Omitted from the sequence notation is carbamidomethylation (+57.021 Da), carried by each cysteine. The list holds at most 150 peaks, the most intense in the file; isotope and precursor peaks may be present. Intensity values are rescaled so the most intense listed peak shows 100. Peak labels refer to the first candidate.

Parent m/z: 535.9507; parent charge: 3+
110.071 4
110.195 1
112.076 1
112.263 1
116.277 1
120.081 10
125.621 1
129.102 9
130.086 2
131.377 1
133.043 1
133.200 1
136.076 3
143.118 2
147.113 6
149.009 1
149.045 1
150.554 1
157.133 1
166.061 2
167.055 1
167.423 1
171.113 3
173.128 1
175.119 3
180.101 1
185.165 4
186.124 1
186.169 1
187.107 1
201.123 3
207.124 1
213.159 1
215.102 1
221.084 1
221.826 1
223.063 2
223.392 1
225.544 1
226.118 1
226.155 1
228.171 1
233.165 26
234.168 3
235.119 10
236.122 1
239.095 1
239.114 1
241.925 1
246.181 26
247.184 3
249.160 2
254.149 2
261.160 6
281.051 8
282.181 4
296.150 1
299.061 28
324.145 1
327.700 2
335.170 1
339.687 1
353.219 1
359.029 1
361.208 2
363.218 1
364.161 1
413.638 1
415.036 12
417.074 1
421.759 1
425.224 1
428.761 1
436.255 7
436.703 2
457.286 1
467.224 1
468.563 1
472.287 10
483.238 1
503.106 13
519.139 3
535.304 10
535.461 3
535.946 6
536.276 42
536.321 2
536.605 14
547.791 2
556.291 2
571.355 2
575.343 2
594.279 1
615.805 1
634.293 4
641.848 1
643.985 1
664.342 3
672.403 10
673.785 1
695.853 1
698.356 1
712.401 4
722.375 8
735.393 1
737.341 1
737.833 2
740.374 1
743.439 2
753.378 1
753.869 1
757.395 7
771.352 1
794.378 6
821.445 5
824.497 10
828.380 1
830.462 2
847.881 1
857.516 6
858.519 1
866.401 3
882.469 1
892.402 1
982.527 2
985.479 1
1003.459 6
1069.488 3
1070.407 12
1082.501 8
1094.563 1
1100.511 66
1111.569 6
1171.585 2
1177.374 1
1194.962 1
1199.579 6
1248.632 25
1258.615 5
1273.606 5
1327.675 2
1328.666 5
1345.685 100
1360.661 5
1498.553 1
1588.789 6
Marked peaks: 110.071 -> H immonium | 120.081 -> F immonium | 129.102 -> y1-H2O | 130.086 -> y1-NH3 | 147.113 -> y1 | 187.107 -> internal-DV-CO | 207.124 -> internal-PH-CO | 215.102 -> internal-DV | 228.171 -> y2-H2O | 233.165 -> a2 | 234.168 -> a2 isotope | 235.119 -> internal-PH | 236.122 -> internal-PH isotope | 239.114 -> internal-HT | 246.181 -> y2 | 247.184 -> y2 isotope | 261.160 -> b2 | 361.208 -> y3 | 364.161 -> internal-PHE | 467.224 -> internal-HTID | 535.946 -> precursor+++ | 556.291 -> y10++ | 575.343 -> y5 | 634.293 -> internal-PHENGV | 664.342 -> y12-H2O++ | 712.401 -> y6 | 982.527 -> y9 | 1111.569 -> y10 | 1248.632 -> y11 | 1327.675 -> y12-H2O | 1328.666 -> y12-NH3 | 1345.685 -> y12 | 1360.661 -> b12
Candidate peptides:
#1 FIPHENGVHTIDVK - almost certain
Precursor error: -0.5 ppm
Matched intensity: 41%
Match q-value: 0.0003
Protein's organism: Homo sapiens
Measured neutral mass: 1604.830 Da

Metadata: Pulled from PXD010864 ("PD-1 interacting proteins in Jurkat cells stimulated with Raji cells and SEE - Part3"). Species sampled: Homo sapiens. Experimental condition: strain: Jurkat T cells with Raji B cells; material: cell lysate; extract: Strep-Tactin affinity purification of PD-1 complexes. Proteolysis was carried out with trypsin. These spectra were measured on Orbitrap Fusion Lumos. Multiply charged fragments may be listed at their singly charged m/z, since the data were charge-deconvoluted.